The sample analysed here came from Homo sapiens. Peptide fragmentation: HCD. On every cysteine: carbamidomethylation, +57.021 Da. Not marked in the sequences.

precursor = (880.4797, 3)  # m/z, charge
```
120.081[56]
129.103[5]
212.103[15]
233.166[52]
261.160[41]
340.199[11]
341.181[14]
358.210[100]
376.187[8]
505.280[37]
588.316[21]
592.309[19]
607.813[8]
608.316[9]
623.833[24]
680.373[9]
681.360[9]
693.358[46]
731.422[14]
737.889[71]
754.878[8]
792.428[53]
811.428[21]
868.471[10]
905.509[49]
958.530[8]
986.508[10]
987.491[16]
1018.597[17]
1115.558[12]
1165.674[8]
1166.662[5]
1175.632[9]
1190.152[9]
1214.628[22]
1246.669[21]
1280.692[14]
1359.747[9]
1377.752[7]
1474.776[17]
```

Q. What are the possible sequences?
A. FIVQSRPEFAALDFILVTSFPNK
Assignment confidence: 0.99

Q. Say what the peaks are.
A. 358.21 = y3, 505.28 = y4, 592.31 = y5, 693.36 = y6, 792.43 = y7, 905.51 = y8, 1018.60 = y9, 1165.67 = y10, 1280.69 = y11, 261.16 = b2, 731.42 = b6, 1175.63 = b10, 588.32 = b10++, 1246.67 = b11, 623.83 = b11++, 1359.75 = b12, 680.37 = b12++, 1474.78 = b13, 737.89 = b13++, 811.43 = b14++, 1190.15 = b21++, 129.10 = y1-H2O, 340.20 = y3-H2O, 341.18 = y3-NH3, 233.17 = a2, 212.10 = internal-PN, 376.19 = internal-LDF, 120.08 = imm F

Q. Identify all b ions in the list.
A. b2, b6, b10, b11, b12, b13, b14 and b21.

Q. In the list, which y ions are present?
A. y3, y4, y5, y6, y7, y8, y9, y10 and y11.

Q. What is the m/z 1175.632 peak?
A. m/z 1175.632, ion b10, the first 10 residues (FIVQSRPEFA), charge 1+.

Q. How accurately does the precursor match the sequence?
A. The calculated m/z equals 880.4792; accordingly, the error equals +0.5 ppm.